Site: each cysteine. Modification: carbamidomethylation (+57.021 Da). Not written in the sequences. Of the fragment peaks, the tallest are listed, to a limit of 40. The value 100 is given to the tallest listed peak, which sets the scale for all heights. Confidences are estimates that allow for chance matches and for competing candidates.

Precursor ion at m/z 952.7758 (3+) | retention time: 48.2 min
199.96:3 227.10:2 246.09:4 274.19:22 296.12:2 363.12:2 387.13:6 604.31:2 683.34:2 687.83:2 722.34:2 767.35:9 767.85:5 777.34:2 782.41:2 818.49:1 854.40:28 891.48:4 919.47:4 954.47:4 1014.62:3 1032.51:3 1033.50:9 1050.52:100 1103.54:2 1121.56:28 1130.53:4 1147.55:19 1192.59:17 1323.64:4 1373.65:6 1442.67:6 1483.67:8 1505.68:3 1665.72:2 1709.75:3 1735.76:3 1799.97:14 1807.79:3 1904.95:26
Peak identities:
y(2) 274.19
y(5) 604.31
y(7) 854.40
y(9) 1050.52
y(10) 1121.56
y(11) 1192.59
y(12) 1323.64
y(13) 1483.67
y(15) 1709.75
b(5) 683.34
b(6) 782.41
b(7) 919.47
b(8) 1033.50
b(9) 1147.55
b(11) 1373.65
b(14) 1735.76
y(9)-18 1032.51
y(10)-18 1103.54
b(9)-17 1130.53
int(PE) 227.10
int(CMA) 363.12
int(PEC) 387.13
Plausible peptides: {"KLYDYVHNNPECMAAPVSYTNDVR": "99%"}
Calculated mass: 2855.3007 Da; Share of listed intensity explained: 74%; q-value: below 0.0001

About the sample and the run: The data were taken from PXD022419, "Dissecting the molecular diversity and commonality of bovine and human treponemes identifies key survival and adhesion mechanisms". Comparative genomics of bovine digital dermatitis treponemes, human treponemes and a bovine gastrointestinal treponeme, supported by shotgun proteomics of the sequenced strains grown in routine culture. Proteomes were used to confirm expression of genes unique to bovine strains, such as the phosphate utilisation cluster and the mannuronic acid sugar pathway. Conditions of this sample: organism: Treponema phagedenis; material: cell pellet. The protease used was trypsin. Data acquired on Q Exactive.